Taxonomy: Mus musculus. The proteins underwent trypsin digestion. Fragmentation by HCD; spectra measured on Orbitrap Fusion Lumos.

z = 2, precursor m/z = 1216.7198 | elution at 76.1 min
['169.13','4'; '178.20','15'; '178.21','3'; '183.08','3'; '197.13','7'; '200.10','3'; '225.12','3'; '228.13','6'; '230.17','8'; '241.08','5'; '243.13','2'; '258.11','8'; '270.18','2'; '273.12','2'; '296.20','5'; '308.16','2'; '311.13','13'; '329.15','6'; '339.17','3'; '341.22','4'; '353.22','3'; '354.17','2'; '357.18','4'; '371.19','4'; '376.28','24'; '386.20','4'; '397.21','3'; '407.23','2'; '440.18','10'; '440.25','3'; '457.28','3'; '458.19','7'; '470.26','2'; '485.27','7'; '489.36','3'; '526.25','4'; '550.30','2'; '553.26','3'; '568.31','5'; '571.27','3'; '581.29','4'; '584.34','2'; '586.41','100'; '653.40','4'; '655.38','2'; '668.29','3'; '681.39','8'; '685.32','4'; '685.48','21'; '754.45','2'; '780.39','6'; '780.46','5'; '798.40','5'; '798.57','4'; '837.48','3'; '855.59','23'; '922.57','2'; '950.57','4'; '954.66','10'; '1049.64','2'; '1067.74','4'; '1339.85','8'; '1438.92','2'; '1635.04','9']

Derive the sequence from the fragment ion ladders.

Converting the precursor at m/z 1216.7198 (2+) to neutral mass gives 2431.425 Da.

y-ion series, C-terminus onward, starting at 19.018 (water plus a proton):
y1 376.28: +357.26 = K(+229.16)
y2 489.36: +113.08 = L/I
y3 586.41: +97.05 = P
y4 685.48: +99.07 = V
y5 798.57: +113.09 = L/I
y6 855.59: +57.02 = G
y7 954.66: +99.07 = V
y8 1067.74: +113.08 = L/I
y(n) 1339.85: +272.11 = unidentified residues
y(n) 1438.92: +99.07 = V
y(n) 1635.04: +196.12 = a gap that may be P + V (this step gives no order)
MH+ minus the last y ion: 797.39 = unidentified residues

b ladder from the N-terminus, baseline proton = 1.007:
b(n) 329.15: +328.14 = unidentified residues
b(n) 458.19: +129.04 = E
b(n) 571.27: +113.08 = L/I
b(n) 685.32: +114.05 = N
b(n) 798.40: +113.08 = L/I

Putting the steps together: [328.14 Da]ELNL[196.12 Da]V[272.11 Da]LVGLVPLK(tmt). This is not a full sequence. Leu and Ile weigh the same, so both are written L.

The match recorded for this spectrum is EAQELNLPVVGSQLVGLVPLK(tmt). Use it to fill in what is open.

EAQ weighs 328.138, for the gap of 328.14.
PV weighs 196.121, for the gap of 196.12.
GSQ weighs 272.112, for the gap of 272.11.
Whole peptide: calculated 2431.425 Da, measured 2431.425.

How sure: confident, 99%
Fragment ions: 169.13 internal-PV-CO, 183.08 b2-H2O, 197.13 internal-PV, 200.10 internal-AQ, 225.12 internal-EL-H2O, 228.13 internal-LN, 230.17 tag ion, 243.13 internal-EL, 258.11 internal-QE, 270.18 internal-LVG, 273.12 internal-GSQ, 296.20 internal-PVV, 311.13 b3-H2O, 329.15 b3, 339.17 internal-ELN-H2O, 341.22 internal-LNL, 353.22 internal-PVVG, 357.18 internal-ELN, 371.19 internal-QEL, 376.28 y1, 386.20 internal-GSQL, 440.18 b4-H2O, 440.25 internal-PVVGS, 458.19 b4, 470.26 internal-ELNL, 489.36 y2, 553.26 b5-H2O, 568.31 internal-PVVGSQ, 571.27 b5, 586.41 y3, 668.29 b6-NH3, 685.32 b6, 685.48 y4, 780.39 b7-H2O, 798.40 b7, 798.57 y5, 855.59 y6, 954.66 y7, 1067.74 y8, 1339.85 y11, 1438.92 y12, 1635.04 y14